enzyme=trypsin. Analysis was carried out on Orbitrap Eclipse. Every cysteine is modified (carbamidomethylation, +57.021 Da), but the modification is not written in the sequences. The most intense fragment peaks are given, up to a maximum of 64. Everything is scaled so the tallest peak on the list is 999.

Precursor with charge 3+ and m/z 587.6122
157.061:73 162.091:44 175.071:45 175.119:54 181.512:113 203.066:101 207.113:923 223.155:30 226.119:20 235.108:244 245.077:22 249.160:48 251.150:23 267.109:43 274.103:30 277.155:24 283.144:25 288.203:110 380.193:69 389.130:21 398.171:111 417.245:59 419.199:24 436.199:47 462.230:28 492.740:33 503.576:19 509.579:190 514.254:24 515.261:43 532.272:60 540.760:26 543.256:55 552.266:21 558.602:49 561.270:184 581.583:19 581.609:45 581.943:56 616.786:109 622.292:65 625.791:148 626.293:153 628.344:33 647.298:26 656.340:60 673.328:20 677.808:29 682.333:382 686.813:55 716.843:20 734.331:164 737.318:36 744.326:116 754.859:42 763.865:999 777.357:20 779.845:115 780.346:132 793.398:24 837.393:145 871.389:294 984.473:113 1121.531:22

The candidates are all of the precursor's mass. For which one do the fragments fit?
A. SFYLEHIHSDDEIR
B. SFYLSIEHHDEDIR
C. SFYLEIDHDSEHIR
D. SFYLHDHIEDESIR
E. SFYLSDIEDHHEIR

A
Totals of matched b and y ions: 21 for A, 11 for B, 11 for C, 9 for D and 10 for E.

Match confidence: 99%
Labelled peaks:
mz,ion
175.071,int. SD-CO
175.119,y1
203.066,int. SD
207.113,a2
223.155,int. HI-CO
235.108,b2
245.077,int. DE
249.160,int. YL-CO
251.150,int. HI
267.109,int. EH
277.155,int. YL
288.203,y2
380.193,int. LEH
398.171,b3
417.245,y3
436.199,y7²⁺
492.740,y8²⁺
509.579,y12³⁺
514.254,b8²⁺
532.272,y4
543.256,int. YLEH
552.266,y9-H2O²⁺
558.602,y13³⁺
561.270,y9²⁺
581.609,precursor-H2O³⁺
581.943,precursor-H2O³⁺ iso1
616.786,y10-H2O²⁺
622.292,b5-H2O
625.791,y10²⁺
626.293,y10²⁺ iso1
647.298,y5
673.328,y11-H2O²⁺
682.333,y11²⁺
734.331,y6
737.318,b12²⁺
754.859,y12-H2O²⁺
763.865,y12²⁺
777.357,b6
837.393,y13²⁺
871.389,y7
984.473,y8
1121.531,y9